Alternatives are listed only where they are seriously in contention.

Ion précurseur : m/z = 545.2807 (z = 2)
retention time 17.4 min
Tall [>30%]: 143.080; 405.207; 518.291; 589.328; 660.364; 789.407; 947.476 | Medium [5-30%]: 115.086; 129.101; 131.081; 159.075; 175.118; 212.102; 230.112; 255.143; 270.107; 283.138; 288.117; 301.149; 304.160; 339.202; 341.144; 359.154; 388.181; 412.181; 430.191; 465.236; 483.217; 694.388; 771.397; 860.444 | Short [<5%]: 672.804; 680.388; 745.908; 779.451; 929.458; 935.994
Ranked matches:
1. AASAEAAITER - 0.99
Elemental formula: C44H76N14O18
Theoretical neutral mass: 1088.5462 Da
Explained intensity: 90%
Bonds covered: 9 of 10
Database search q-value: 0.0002
From protein: Glycosyl hydrolase family protein 76 (MSMEG_0740, A0QQF8)
Residues: 9-19
Protein's organism: Mycolicibacterium smegmatis
Precursor neutral mass: 1088.547 Da
Residues the ladder does not order: none
Peaks accounted for:
175.118 → y1
304.160 → y2
405.207 → y3
518.291 → y4
589.328 → y5
660.364 → y6
789.407 → y7
860.444 → y8
947.476 → y9
143.080 → b2
230.112 → b3
301.149 → b4
430.191 → b5
388.181 → y3-17
771.397 → y7-18
929.458 → y9-18
465.236 → y9-18(2+)
212.102 → b3-18
283.138 → b4-18
412.181 → b5-18
483.217 → b6-18
115.086 → a2
131.081 → int. AS-28
159.075 → int. AS
270.107 → int. SAE-18
288.117 → int. SAE
359.154 → int. ASAE

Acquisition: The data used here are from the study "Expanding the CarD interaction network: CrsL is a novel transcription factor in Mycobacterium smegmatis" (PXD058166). Organism(s): Mycolicibacterium smegmatis. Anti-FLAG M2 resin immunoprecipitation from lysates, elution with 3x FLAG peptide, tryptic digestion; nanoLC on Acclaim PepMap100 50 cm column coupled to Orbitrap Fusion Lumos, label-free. Digestion of the proteins employed trypsin. The spectra come from Orbitrap Fusion Lumos, and fragmentation was by HCD.